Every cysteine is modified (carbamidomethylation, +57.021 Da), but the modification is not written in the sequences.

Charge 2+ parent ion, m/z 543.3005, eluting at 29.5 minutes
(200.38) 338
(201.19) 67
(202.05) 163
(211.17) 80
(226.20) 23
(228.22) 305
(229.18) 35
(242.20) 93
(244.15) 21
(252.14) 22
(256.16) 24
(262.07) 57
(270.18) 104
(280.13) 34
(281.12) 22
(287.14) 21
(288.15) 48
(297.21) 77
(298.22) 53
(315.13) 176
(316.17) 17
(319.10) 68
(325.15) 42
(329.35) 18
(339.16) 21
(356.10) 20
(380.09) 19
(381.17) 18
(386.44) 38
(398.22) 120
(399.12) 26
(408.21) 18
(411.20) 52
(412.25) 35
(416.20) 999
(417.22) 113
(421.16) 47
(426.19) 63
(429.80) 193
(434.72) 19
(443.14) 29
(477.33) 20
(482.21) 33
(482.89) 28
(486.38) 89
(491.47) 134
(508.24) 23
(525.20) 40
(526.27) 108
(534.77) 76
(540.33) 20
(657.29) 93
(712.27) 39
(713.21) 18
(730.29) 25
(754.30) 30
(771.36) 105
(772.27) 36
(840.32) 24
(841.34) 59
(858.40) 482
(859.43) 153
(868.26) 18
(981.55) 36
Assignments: 262.07 is y2 +DK, 319.10 is y3 +G, 416.20 is y4 +P, 657.29 is y6 +LK, 771.36 is y7 +N, 858.40 is y8 +S, 429.80 is y8^2, 486.38 is y9^2 +L, 228.22 is b2 +NL, 315.13 is b3 +S, 244.15 is y2-H2O, 398.22 is y4-H2O, 526.27 is y5-H2O, 754.30 is y7-NH3, 840.32 is y8-H2O, 841.34 is y8-NH3, 211.17 is b2-NH3, 297.21 is b3-H2O, 411.20 is b4-H2O, 525.20 is b5-NH3, 287.14 is a3, 417.22 is y4 isotope, 772.27 is y7 isotope, 859.43 is y8 isotope
Top hit: NLSNLKPGDK, high
Mods: none | Formula: C46H80N14O16 | Precursor mass error: -1.1 ppm | Backbone bonds with an ion: 7 of 9 | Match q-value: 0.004 | From protein: Major biofilm matrix component (tasA, P54507) | Residues: 56-65 | Protein's organism: Bacillus subtilis | Observed mass: 1084.586 Da | Order not shown by the fragments: L5-K6, D9-K10

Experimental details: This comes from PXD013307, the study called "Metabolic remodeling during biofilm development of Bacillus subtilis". The sample originates from Bacillus subtilis subsp. subtilis NCIB 3610 = ATCC 6051 = DSM 10. Time-resolved study of metabolic remodeling during pellicle biofilm development in Bacillus subtilis, combining metabolomics, transcriptomics and proteomics. Biofilm cells were sampled at time points from 8 to 32 hours of growth; these runs are proteomic analyses of late biofilm time points. The sample: strain: NCIB 3610; material: pellicle biofilm cells; time: 28 h. Proteins were digested with trypsin. Fragmentation | HCD. Expect fragment mass errors of up to 0.5 m/z.